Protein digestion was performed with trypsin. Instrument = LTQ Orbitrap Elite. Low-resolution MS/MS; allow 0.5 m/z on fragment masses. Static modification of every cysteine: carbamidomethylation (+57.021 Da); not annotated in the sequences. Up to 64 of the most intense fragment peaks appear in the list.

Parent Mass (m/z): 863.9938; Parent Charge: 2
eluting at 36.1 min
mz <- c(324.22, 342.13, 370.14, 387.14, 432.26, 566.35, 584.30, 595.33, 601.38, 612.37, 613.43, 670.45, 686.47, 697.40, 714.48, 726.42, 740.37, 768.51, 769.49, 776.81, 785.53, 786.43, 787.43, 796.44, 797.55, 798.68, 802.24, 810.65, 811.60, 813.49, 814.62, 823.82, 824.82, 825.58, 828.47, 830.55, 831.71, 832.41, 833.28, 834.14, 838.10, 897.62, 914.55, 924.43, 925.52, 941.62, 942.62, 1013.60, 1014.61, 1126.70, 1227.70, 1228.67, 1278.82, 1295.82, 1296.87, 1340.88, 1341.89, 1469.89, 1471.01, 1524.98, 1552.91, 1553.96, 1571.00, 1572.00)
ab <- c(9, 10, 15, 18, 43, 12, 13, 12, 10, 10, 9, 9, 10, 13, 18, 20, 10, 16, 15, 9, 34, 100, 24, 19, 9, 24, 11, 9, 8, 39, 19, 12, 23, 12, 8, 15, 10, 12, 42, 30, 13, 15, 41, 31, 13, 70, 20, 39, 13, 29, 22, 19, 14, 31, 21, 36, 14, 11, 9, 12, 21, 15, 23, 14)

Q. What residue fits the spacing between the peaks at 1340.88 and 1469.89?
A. Subtraction gives 129.01, which matches the residue mass of glutamate (E) (129.04).

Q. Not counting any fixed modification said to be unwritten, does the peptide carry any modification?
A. No reportable modification.

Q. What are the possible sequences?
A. RTEITIVKPQESGLR (prob. 0.99)

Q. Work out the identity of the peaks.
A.
  370.14 b3-NH3
  387.14 b3
  432.26 y4
  584.30 b5-NH3
  601.38 b5
  686.47 a6
  697.40 b6-NH3
  714.48 b6
  786.43 y7
  787.43 y7 isotope
  796.44 b7-NH3
  797.55 b7-NH3 isotope
  813.49 b7
  814.62 b7 isotope
  914.55 y8
  941.62 b8
  942.62 b8 isotope
  1013.60 y9
  1014.61 y9 isotope
  1126.70 y10
  1227.70 y11
  1228.67 y11 isotope
  1278.82 b11-NH3
  1295.82 b11
  1296.87 b11 isotope
  1340.88 y12
  1341.89 y12 isotope
  1469.89 y13
  1471.01 y13 isotope
  1552.91 b14
  1553.96 b14 isotope
  1571.00 y14
  1572.00 y14 isotope

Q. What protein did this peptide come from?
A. Septin-9 (Septin9, Q9QZR6), residues 132 to 146 (not unique: other genes encoding it, 1).

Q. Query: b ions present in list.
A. b3, b5, b6, b7, b8, b11 and b14.

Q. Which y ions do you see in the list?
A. y4, y7, y8, y9, y10, y11, y12, y13 and y14.

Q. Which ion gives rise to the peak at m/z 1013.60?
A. The ion at m/z 1013.60 is y9, corresponding to the last 9 residues (VKPQESGLR), charge 1+.